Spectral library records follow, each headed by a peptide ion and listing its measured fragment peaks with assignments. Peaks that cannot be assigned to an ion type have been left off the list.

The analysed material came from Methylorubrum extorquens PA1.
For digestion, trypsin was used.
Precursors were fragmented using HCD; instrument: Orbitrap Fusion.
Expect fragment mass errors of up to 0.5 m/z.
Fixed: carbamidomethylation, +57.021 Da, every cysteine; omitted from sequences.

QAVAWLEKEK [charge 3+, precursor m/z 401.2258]
(129.15 1.000) = y1-H2O+; (159.06 0.603) = immonium W; (182.14 0.250) = b2-H2O+; (183.04 0.511) = b2-NH3+; (276.05 0.212) = y2+
(323.82 0.173) = y5++; (352.23 0.322) = b4-H2O+; (404.20 0.237) = y3+; (416.74 0.198) = y6++; (452.36 0.173) = y7++
(533.39 0.599) = y4+; (646.50 0.432) = y5+; (647.47 0.238) = y5+ isotope
Probability: 99%

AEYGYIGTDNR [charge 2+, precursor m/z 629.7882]
(136.09 0.471) = immonium Y; (173.15 0.284) = a2+; (175.07 0.093) = y1+; (201.16 0.339) = b2+; (289.20 0.276) = y2+
(364.12 0.072) = b3+; (387.25 0.030) = y3-NH3+; (421.26 0.087) = b4+; (505.42 0.075) = y4+; (562.39 1.000) = y5+
(584.49 0.099) = b5+; (675.54 0.564) = y6+; (676.40 0.057) = y6+ isotope; (697.39 0.038) = b6+; (838.61 0.051) = y7+
(895.62 0.330) = y8+; (896.59 0.061) = y8+ isotope; (1058.65 0.144) = y9+; (1059.65 0.035) = y9+ isotope
Probability: 99%

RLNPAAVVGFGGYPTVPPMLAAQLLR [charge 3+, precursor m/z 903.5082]
(312.35 0.024) = b6++; (513.46 0.084) = b10++; (541.94 0.070) = b11++; (552.44 0.028) = b5+; (555.57 1.000) = y10++
(600.51 0.037) = y5+; (652.07 0.059) = b13++; (671.56 0.031) = y6+; (704.27 0.156) = y13++; (722.61 0.106) = b7+
(751.24 0.033) = b15++; (821.72 0.062) = b8+; (878.68 0.028) = b9+; (1012.66 0.053) = y9+; (1025.82 0.028) = b10+
(1109.89 0.233) = y10+; (1110.83 0.092) = y10+ isotope; (1139.80 0.083) = b12+; (1208.95 0.033) = y11+; (1302.90 0.065) = b13+
(1303.76 0.028) = b13+ isotope
Probability: 99%

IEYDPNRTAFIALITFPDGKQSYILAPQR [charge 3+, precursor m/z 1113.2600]
(215.13 0.126) = a2+; (243.23 0.120) = b2+; (400.32 0.356) = y3+; (471.33 0.346) = y4+; (604.61 0.207) = b10++
(696.61 0.509) = b12++; (697.33 0.162) = y6+; (851.05 0.189) = b15-H2O++; (861.32 0.205) = y15++; (917.71 0.503) = y16++
(933.54 0.137) = b16++; (940.21 1.000) = y25+++; (947.62 0.121) = y8+; (974.31 0.126) = y17++; (1075.80 0.173) = y9+ or y28+++
(1391.95 0.225) = b12+; (1472.92 0.847) = y13+; (1474.03 0.249) = y13+ isotope
Probability: 99%

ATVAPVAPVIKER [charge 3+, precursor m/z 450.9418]
(172.99 0.306) = b2+; (175.12 0.299) = y1+; (371.16 0.305) = y6++; (406.91 0.449) = y7++; (432.28 0.147) = y3+
(456.39 0.096) = y8++; (505.20 1.000) = y9++; (540.32 0.151) = y10++; (545.49 0.222) = y4+; (546.29 0.105) = y4+ isotope
(741.65 0.533) = y6+; (742.67 0.318) = y6+ isotope; (812.63 0.481) = y7+; (813.72 0.166) = y7+ isotope
Probability: 99%